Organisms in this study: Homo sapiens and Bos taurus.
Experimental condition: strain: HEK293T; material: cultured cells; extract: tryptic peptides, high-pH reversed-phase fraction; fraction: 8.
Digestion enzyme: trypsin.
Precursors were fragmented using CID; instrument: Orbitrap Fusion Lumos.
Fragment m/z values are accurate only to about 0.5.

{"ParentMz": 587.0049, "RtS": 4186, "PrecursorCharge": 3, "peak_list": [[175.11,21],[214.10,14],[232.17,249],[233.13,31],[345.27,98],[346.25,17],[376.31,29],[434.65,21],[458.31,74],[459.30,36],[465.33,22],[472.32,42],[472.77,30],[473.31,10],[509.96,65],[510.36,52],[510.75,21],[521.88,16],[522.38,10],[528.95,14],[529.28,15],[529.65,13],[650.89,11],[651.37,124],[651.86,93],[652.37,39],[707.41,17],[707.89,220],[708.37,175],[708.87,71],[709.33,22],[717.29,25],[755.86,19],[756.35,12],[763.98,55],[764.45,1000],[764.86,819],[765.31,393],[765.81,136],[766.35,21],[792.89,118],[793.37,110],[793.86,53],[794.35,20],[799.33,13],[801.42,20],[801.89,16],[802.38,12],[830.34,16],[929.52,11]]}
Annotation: 175.11 y1, 232.17 y2, 345.27 y3, 458.31 y4, 465.33 y6 2+, 459.30 b2, 717.29 b4, 707.89 b8 2+, 764.45 b9 2+, 792.89 b10 2+, 651.37 b7 2+ or y9 2+
Rank 1: [TMT6plex]-NDEELNK[TMT6plex]LLGR
How sure: 50%
Competing matches: [TMT6plex]-NDEELNK[TMT6plex]LLGGV (prob. 35%)
Another sequence also explains some of the peaks.
Observed mass: 1757.993 Da